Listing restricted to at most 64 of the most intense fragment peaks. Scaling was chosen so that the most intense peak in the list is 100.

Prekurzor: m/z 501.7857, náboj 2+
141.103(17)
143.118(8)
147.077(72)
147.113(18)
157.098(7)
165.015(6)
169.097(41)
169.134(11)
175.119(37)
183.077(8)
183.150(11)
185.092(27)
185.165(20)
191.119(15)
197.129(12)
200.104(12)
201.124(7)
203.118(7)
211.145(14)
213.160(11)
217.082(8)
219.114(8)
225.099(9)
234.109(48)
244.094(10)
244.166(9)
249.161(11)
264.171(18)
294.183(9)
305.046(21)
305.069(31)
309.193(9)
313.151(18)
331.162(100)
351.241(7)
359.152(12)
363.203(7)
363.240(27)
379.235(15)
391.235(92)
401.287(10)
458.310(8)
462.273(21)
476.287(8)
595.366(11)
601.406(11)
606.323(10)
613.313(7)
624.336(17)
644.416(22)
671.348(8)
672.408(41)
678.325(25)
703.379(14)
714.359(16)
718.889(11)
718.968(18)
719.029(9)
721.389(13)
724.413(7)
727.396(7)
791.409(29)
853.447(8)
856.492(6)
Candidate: APLPPPVPSQ (very high, 99%)
PTMs: none; Precursor mass error: +2.3 ppm; Explained intensity: 49%; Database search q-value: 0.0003; Protein: Neurosecretory protein VGF (Vgf, Q0VGU4); Residues whose order the peaks leave open: A1-P2, P6-V7
Peak labels: 141.103 -> a2 | 147.077 -> y1 | 169.097 -> b2 | 217.082 -> y2-NH3 | 234.109 -> y2 | 264.171 -> b3-H2O | 294.183 -> int(PPV) | 313.151 -> y3-H2O | 331.162 -> y3 | 351.241 -> a4 | 379.235 -> b4 | 391.235 -> int(PPPV) | 476.287 -> b5 | 606.323 -> y6-H2O | 624.336 -> y6 | 644.416 -> a7 | 672.408 -> b7 | 703.379 -> y7-H2O | 721.389 -> y7 | 856.492 -> b9

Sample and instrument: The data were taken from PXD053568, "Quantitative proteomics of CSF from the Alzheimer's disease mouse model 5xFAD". The sample comes from Mus musculus. Sample conditions: material: cerebrospinal fluid. The enzyme used for digestion was trypsin. Which instrument and fragmentation? Q Exactive HF and HCD.